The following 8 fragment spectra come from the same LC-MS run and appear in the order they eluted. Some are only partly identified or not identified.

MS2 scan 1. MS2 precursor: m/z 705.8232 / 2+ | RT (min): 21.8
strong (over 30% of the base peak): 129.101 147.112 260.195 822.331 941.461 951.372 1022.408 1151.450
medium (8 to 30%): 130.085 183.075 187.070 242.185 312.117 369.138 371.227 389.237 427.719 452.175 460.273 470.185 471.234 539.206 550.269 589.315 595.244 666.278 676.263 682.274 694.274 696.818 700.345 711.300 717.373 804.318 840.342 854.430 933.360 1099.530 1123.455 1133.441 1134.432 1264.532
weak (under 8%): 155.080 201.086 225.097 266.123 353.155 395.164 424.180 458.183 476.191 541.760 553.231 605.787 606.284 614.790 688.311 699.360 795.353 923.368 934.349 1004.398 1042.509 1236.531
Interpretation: EAE[Dehydrated]GTSHQEAELK
How sure: 75%
Other contenders: E[Dehydrated]AEGTSHQEAELK (15%)
Localization is not certain.
Identified fragments, taking the likeliest candidate:
147.112 y1
260.195 y2
389.237 y3
460.273 y4
589.315 y5
717.373 y6
854.430 y7
427.719 y7++
941.461 y8
471.234 y8++
1042.509 y9
1099.530 y10
550.269 y10++
605.787 y11++
201.086 b2
312.117 b3
369.138 b4
470.185 b5
694.274 b7
822.331 b8
951.372 b9
476.191 b9++
1022.408 b10
1151.450 b11
1264.532 b12
129.101 y1-H2O
130.085 y1-NH3
242.185 y2-H2O
371.227 y3-H2O
699.360 y6-H2O
700.345 y6-NH3
541.760 y10-NH3++
183.075 b2-H2O
452.175 b5-H2O
539.206 b6-H2O
676.263 b7-H2O
804.318 b8-H2O
933.360 b9-H2O
934.349 b9-NH3
1004.398 b10-H2O
1133.441 b11-H2O
1134.432 b11-NH3
666.278 a7
1123.455 a11
696.818 precursor-H2O++
225.097 internal SH
266.123 internal HQ
353.155 internal SHQ
395.164 internal HQE
458.183 internal QEAE
606.284 y11++ 13C

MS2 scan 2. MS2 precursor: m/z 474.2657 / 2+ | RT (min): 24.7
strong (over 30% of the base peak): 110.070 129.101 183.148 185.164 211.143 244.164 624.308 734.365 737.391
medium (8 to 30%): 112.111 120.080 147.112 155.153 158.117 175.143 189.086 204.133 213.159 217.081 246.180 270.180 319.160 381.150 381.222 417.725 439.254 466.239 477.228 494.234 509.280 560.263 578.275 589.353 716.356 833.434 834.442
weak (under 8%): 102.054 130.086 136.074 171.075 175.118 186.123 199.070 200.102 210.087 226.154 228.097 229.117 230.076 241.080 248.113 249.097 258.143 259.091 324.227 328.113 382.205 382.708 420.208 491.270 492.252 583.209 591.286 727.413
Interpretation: not identified

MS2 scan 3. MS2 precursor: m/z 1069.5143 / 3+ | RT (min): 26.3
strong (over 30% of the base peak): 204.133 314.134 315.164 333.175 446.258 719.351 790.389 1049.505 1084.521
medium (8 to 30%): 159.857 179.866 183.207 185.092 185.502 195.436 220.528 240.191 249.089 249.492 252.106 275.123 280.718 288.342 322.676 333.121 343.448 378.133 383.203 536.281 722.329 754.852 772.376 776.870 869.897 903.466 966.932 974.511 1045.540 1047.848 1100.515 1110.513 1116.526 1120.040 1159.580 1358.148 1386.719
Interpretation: TM[Oxidation]EIHHTKHHNAYTTNLNAAIAGTDLEGK via the M+2 peak
How sure: 85%
Identified fragments:
204.133 y2
333.175 y3
446.258 y4
719.351 y7
790.389 y8
903.466 y9
974.511 y10
1045.540 y11
1159.580 y12
1386.719 y14
249.089 b2
378.133 b3
966.932 b16++
315.164 y3-H2O
772.376 y8-H2O
185.092 b2-CH4SO
314.134 b3-CH4SO
252.106 internal HN
275.123 internal HH

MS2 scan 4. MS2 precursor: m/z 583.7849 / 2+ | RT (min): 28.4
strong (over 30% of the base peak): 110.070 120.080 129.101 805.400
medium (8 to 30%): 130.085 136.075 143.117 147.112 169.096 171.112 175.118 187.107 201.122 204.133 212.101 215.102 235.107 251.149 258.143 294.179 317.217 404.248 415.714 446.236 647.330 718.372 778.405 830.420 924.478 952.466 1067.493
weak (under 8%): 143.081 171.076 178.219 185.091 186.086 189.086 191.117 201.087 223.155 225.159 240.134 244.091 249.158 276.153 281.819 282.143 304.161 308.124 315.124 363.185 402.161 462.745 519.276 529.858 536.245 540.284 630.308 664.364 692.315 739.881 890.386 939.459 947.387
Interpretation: VDFSAQN[Deamidated]SIGK
How sure: 99%
Identified fragments:
147.112 y1
204.133 y2
317.217 y3
404.248 y4
519.276 y5
647.330 y6
718.372 y7
805.400 y8
952.466 y9
1067.493 y10
215.102 b2
129.101 y1-H2O
130.085 y1-NH3
630.308 y6-NH3
187.107 a2
240.134 internal SIG-H2O
258.143 internal SIG
402.161 internal SAQN[Deamidated]
120.080 Imm-F

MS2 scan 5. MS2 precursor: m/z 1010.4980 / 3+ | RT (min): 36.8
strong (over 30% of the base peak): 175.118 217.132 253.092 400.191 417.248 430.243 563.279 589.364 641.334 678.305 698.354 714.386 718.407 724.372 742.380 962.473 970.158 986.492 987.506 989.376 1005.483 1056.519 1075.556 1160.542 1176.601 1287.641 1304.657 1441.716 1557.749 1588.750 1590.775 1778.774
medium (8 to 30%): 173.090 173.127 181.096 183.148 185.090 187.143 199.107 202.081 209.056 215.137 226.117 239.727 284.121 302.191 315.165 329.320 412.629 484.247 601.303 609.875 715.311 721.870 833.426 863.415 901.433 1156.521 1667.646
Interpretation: RQDALGTPFC[Propionamide]ITVDHQTLEDETVTIR
How sure: 90%
Identified fragments:
175.118 y1
589.364 y5
718.407 y6
833.426 y7
962.473 y8
1075.556 y9
1176.601 y10
1304.657 y11
1441.716 y12
400.191 b3
641.334 b6
742.380 b7
986.492 b9
1160.542 b10
863.415 b15++
1287.641 y11-NH3
724.372 b7-H2O
714.386 a7
181.096 internal TP-H2O
187.143 internal IT-CO
199.107 internal TP
215.137 internal IT
253.092 internal DH

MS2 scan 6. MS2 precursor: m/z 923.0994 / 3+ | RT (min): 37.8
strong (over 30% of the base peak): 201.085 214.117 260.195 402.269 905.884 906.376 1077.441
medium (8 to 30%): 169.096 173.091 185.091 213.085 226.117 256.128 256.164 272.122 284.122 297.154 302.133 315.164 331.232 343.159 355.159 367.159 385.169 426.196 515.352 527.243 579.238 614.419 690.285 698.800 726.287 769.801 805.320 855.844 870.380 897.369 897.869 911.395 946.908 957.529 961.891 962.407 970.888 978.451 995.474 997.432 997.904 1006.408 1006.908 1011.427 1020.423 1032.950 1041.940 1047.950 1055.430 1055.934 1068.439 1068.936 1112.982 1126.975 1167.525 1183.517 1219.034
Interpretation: AAAETTASASTNAPAATLGDNNDVLAALK with a calcium ion in place of two protons (+37.947 Da); the site is not settled
How sure: 40%
Identified fragments:
260.195 y2
331.232 y3
402.269 y4
515.352 y5
614.419 y6
957.529 y9
1167.525 y11
214.117 b3
343.159 b4
426.196 b5-H2O
527.243 b6-H2O
315.164 a4
256.164 internal LAA
272.122 internal AAE
284.122 internal AET-H2O
302.133 internal AET

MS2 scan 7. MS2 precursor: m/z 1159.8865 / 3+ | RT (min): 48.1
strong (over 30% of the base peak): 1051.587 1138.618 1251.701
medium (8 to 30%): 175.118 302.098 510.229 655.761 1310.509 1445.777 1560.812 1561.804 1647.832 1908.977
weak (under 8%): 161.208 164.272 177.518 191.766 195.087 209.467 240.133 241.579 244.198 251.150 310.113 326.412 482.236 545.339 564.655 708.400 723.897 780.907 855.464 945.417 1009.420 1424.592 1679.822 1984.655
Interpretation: KEGFDM[Oxidation]DGIGEDLFFLSN[Deamidated]GHISPVFYSVLAR
How sure: 90%
Identified fragments:
175.118 y1
545.339 y5
708.400 y6
855.464 y7
1051.587 y9
1138.618 y10
1251.701 y11
1445.777 y13
1560.812 y14
780.907 y14++
1647.832 y15
1009.420 b9
1310.509 b12
655.761 b12++
240.133 b2-H2O
195.087 internal GH
251.150 internal HI
302.098 internal GED
310.113 internal N[Deamidated]GH
1561.804 y14 13C

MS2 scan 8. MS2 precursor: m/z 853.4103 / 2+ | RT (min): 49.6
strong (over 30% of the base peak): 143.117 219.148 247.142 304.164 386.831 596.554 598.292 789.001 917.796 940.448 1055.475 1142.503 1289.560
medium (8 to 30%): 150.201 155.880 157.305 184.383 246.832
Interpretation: FVGIFSN[Deamidated]NLDEFFR
How sure: 98%
Identified fragments:
598.292 y4
940.448 y7
1055.475 y8
1142.503 y9
1289.560 y10
247.142 b2
304.164 b3
219.148 a2

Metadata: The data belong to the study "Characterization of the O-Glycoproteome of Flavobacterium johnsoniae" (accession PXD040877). Organism(s): Flavobacterium johnsoniae UW101. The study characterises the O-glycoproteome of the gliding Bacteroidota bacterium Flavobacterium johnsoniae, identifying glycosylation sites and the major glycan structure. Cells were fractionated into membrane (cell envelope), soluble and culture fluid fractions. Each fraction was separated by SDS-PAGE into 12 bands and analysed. The digesting enzyme was trypsin. Spectra were acquired on Orbitrap Fusion Lumos.